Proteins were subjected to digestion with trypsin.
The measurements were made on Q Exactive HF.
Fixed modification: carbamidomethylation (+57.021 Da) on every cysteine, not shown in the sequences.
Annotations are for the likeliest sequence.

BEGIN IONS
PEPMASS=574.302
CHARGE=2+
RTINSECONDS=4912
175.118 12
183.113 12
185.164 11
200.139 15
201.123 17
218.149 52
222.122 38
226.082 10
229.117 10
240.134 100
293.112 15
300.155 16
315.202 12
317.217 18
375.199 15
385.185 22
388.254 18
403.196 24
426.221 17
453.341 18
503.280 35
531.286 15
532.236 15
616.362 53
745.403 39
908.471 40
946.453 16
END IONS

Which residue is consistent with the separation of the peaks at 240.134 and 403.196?
Between the peaks lies a gap of 163.062, matching tyrosine (Y), for which the residue mass is 163.063.

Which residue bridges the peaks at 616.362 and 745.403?
The distance between the peaks is 129.041, which fits the residue mass of glutamate (E), 129.043.

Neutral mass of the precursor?
1146.589 Da, from (m/z − 1.00728) × 2.

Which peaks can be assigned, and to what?
b2	240.13
y6	616.36
y2	218.15
y8	908.47
y7	745.40
b2-H2O	222.12
y5	503.28
b3	403.20
b3-H2O	385.19
y4	388.25
y2-NH3	201.12
internal-YE	293.11
y2-H2O	200.14
a3	375.20
b4	532.24
internal-ID	229.12

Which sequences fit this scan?
(pyro)-QKYEIDGLAK
Estimated confidence: high

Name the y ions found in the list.
y2, y4, y5, y6, y7 and y8.

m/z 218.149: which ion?
The signal at m/z 218.149 is annotated y2: the last 2 residues (AK), charge 1+.

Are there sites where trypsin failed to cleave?
Total missed: 1 (after K2).